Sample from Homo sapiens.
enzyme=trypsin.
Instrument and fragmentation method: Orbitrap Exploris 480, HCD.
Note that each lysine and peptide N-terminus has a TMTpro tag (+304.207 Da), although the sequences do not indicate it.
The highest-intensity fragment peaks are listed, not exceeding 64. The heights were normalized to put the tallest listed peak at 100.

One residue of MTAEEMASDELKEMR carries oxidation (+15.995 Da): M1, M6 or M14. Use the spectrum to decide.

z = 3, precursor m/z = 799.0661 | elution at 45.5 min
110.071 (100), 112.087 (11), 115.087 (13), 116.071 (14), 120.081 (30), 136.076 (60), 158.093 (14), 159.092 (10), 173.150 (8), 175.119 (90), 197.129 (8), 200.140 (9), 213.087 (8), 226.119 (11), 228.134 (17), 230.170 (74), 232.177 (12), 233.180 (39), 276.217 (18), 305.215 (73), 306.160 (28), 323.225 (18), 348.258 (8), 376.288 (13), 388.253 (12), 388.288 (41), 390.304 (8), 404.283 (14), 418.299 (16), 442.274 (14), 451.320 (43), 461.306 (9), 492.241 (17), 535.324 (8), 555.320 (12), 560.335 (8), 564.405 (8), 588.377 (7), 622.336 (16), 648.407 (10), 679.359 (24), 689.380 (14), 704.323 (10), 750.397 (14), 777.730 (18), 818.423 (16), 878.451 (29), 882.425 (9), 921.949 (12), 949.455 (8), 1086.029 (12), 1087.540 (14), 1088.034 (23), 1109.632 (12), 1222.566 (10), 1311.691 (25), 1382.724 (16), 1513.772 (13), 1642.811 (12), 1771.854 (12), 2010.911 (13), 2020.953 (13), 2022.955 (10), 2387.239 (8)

The modification is located at M1, i.e. M[Oxidation]TAEEMASDELKEMR. Localization to M1 is in line with y(10) at 1513.772, y(11) at 1642.811 and y(12) at 1771.854; localization to M6 is not. Supporting ion data: y(2) at 306.160, y(8) at 1311.691 and y(9) at 1382.724. Fit: M1, not M14.

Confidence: 0.99
Peaks accounted for:
- imm. R-NH3, 112.087
- y(1)-NH3, 158.093
- y(1), 175.119
- intact tag, 305.215
- y(2), 306.160
- y(6)²⁺, 555.320
- b(3)-CH4SO, 560.335
- b(4)-CH4SO, 689.380
- p-CH4SO³⁺, 777.730
- b(5)-CH4SO, 818.423
- b(5), 882.425
- y(13)²⁺, 921.949
- y(6), 1109.632
- b(9)-CH4SO, 1222.566
- y(8), 1311.691
- y(9), 1382.724
- y(10), 1513.772
- y(11), 1642.811
- y(12), 1771.854